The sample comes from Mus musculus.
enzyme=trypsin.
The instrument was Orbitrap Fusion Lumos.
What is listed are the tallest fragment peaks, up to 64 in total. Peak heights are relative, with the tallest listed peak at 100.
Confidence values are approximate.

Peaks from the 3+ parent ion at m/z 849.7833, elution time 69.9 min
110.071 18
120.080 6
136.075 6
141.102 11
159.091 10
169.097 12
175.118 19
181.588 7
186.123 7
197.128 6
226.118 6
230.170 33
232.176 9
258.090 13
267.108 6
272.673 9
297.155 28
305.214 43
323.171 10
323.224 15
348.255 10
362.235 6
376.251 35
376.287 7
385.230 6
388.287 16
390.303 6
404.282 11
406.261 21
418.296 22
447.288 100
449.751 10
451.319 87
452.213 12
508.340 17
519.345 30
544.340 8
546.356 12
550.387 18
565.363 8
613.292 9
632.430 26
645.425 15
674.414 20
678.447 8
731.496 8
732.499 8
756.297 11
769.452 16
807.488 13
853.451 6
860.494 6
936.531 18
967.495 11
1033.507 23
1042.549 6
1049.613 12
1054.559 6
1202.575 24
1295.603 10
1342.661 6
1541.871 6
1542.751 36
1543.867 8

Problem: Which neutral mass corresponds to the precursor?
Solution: Result 2546.328 Da; calc: (m/z − 1.00728) × 3.

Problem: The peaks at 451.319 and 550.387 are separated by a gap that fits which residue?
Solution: They sit 99.068 apart, and that matches valine (V) (residue mass 99.068).

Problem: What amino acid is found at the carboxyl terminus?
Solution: Lysine (K).

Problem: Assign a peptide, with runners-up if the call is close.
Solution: (+304.21)-AAPPQESGC(+57.02)PAQLEEQVK(+304.21)
Assignment confidence: 99%

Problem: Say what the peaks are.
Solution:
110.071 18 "n/a"
120.080 6 "n/a"
136.075 6 "n/a"
141.102 11 "n/a"
159.091 10 "n/a"
169.097 12 "n/a"
175.118 19 "n/a"
181.588 7 "n/a"
186.123 7 "n/a"
197.128 6 "n/a"
226.118 6 "n/a"
230.170 33 "n/a"
232.176 9 "n/a"
258.090 13 "n/a"
267.108 6 "n/a"
272.673 9 "n/a"
297.155 28 "int(PAQ)"
305.214 43 "intact tag"
323.171 10 "int(PPQ)"
323.224 15 "n/a"
348.255 10 "a1"
362.235 6 "n/a"
376.251 35 "b1"
376.287 7 "n/a"
385.230 6 "n/a"
388.287 16 "n/a"
390.303 6 "n/a"
404.282 11 "n/a"
406.261 21 "n/a"
418.296 22 "n/a"
447.288 100 "b2"
449.751 10 "n/a"
451.319 87 "y1"
452.213 12 "int(PPQE)"
508.340 17 "n/a"
519.345 30 "n/a"
544.340 8 "b3"
546.356 12 "n/a"
550.387 18 "y2"
565.363 8 "n/a"
613.292 9 "n/a"
632.430 26 "n/a"
645.425 15 "n/a"
674.414 20 "n/a"
678.447 8 "y3"
731.496 8 "n/a"
732.499 8 "n/a"
756.297 11 "n/a"
769.452 16 "b5"
807.488 13 "y4"
853.451 6 "n/a"
860.494 6 "n/a"
936.531 18 "y5"
967.495 11 "n/a"
1033.507 23 "n/a"
1042.549 6 "b8"
1049.613 12 "y6"
1054.559 6 "n/a"
1202.575 24 "b9"
1295.603 10 "n/a"
1342.661 6 "n/a"
1541.871 6 "n/a"
1542.751 36 "n/a"
1543.867 8 "n/a"

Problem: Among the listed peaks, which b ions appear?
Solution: b1, b2, b3, b5, b8 and b9.

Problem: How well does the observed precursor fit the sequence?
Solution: The m/z calculates to 849.7838, so the error is -0.6 ppm.